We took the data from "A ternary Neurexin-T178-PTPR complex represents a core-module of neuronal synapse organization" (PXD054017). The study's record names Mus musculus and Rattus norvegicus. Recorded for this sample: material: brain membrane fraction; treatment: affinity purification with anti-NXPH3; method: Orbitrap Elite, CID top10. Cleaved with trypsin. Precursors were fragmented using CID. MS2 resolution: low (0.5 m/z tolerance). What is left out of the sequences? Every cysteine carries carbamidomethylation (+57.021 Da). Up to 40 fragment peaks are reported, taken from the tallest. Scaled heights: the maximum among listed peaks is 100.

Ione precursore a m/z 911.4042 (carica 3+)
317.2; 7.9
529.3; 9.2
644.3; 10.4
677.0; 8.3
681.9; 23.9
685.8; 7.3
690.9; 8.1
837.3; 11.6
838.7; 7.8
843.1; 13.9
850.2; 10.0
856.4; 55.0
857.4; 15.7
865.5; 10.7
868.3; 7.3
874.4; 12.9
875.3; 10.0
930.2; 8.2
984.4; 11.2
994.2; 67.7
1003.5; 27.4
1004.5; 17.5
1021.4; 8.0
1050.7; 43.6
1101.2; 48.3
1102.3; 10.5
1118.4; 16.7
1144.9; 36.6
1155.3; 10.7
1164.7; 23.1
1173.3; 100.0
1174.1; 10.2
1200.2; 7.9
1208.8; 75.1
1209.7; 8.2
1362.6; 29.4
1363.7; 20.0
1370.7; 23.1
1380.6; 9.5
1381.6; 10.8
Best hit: MGQAGSTISNSHAQPFD(-h2o)FPDDSQNAK [uncertain]; or MGQAGSTISNSHAQPFDFPDDS(-h2o)QNAK [outside chance]; or MGQAGSTISNSHAQPFDFPDD(-h2o)SQNAK [outside chance]; or MGQAGSTISNSHAQPFDFPD(-h2o)DSQNAK [outside chance]
The peaks do not settle the modification site.
Protein match: Gap junction alpha-1 protein (Gja1, P23242)
Protein positions: 320-345
Observed mass: 2731.191 Da
Ions assigned for the first candidate:
1173.3: y22++
1208.8: y23++
994.2: y18++
856.4: b17++
1101.2: y20++
1050.7: y19++
1144.9: y21++
1362.6: y12
1003.5: y9-H2O
681.9: y12++
1370.7: b14
1363.7: y12 isotope
1004.5: y9-H2O isotope
1118.4: y10
874.4: y8
644.3: y6-H2O
850.2: y15++
529.3: y5-H2O
677.0: b14-H2O++
930.2: b18++
1021.4: y9
317.2: b3
685.8: b14++